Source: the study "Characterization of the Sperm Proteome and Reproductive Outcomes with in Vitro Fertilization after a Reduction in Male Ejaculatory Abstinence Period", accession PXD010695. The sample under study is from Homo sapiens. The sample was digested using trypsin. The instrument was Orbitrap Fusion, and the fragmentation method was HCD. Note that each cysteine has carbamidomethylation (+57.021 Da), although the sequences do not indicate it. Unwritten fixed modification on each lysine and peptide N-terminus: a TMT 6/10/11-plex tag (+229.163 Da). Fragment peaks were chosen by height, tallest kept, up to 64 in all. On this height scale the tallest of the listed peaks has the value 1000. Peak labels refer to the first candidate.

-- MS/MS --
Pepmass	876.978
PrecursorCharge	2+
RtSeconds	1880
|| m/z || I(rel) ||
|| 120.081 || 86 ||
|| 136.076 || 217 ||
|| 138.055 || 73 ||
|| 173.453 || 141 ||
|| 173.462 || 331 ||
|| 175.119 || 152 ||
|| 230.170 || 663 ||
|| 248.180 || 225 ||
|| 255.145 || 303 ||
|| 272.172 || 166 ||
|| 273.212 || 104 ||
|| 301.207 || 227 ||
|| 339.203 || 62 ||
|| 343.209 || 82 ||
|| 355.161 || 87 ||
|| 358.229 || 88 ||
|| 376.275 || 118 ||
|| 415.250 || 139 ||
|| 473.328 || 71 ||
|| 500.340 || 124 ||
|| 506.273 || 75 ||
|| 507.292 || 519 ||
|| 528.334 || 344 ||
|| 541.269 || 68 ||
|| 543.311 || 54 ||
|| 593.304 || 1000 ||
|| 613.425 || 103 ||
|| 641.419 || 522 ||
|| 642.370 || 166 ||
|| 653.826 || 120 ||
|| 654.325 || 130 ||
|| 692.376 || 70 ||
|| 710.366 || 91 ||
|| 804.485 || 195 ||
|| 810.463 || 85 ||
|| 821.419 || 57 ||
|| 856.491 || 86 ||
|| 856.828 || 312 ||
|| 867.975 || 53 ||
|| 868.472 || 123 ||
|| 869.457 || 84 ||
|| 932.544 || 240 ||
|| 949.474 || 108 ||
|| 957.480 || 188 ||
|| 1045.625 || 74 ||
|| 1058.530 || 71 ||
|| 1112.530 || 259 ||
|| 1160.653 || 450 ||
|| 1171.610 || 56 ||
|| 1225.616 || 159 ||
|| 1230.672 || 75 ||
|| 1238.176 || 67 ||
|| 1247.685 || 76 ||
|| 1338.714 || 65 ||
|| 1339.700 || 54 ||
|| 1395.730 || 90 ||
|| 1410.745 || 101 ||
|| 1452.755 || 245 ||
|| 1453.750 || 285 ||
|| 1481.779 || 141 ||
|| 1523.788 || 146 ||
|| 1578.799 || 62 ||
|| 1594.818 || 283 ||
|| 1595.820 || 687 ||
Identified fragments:
136.08: immonium Y
175.12: y1
230.17: whole tag
255.15: y2-NH3
272.17: y2
273.21: a1
301.21: b1
343.21: y3
358.23: b2
415.25: b3
500.34: a4
506.27: y4
528.33: b4
593.30: y5
613.43: a5
641.42: b5
804.49: b6
821.42: y7
867.98: p-H2O++
868.47: p-NH3++
932.54: b7
949.47: y8
1045.63: b8
1112.53: y9
1160.65: b9
1225.62: y10
1247.69: b10
1338.71: y11
1395.73: y12
1410.75: b11
1452.76: y13
1453.75: y13 13C
1481.78: b12
Candidate sequences:
- AGGLIYQLDSYAPR	confident, 99%
Modified residues: only the fixed ones
Formula: C77[13C]4H126N19[15N]O23
Species: Homo sapiens
Measured neutral mass: 1751.941 Da